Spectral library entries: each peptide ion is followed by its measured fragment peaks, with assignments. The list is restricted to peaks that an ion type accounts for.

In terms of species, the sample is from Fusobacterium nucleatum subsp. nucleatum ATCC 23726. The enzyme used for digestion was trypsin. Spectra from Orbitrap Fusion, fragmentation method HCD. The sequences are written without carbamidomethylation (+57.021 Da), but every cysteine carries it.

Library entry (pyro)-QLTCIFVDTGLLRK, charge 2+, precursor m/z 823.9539
147.113   9 <y1+>
197.129   8 <a2+>
199.180   12 <LL-CO internal>
215.139   8 <LT internal>
225.123   7 <b2+>
227.176   9 <LL internal>
246.127   16 <CI-CO internal>
262.086   12 <TC internal>
274.121   7 <CI internal>
303.215   6 <y2+>
308.161   7 <b3-H2O+>
326.172   28 <b3+>
458.208   6 <a4+>
468.192   17 <b4-H2O+>
486.203   23 <b4+>
571.292   6 <a5+>
586.405   11 <y5+>
599.288   9 <b5+>
687.453   63 <y6+>
785.455   6 <y7-NH3+>
802.480   55 <y7+>
901.549   45 <y8+>
1031.592   6 <y9-NH3+>
1048.618   100 <y9+>
1161.701   19 <y10+>
1321.731   6 <y11+>
How sure: 0.99

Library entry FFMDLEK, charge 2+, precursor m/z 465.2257
102.055   6 <imm E>
120.081   100 <imm F>
129.102   21 <y1-H2O+>
130.086   17 <y1-NH3+>
147.113   33 <y1+>
258.145   10 <y2-H2O+>
267.150   13 <a2+>
276.156   6 <y2+>
340.151   7 <DLE-H2O internal>
358.162   10 <DLE internal>
360.160   5 <MDL internal>
389.240   5 <y3+>
394.144   8 <FMD internal>
504.268   6 <y4+>
635.308   7 <y5+>
How sure: 0.99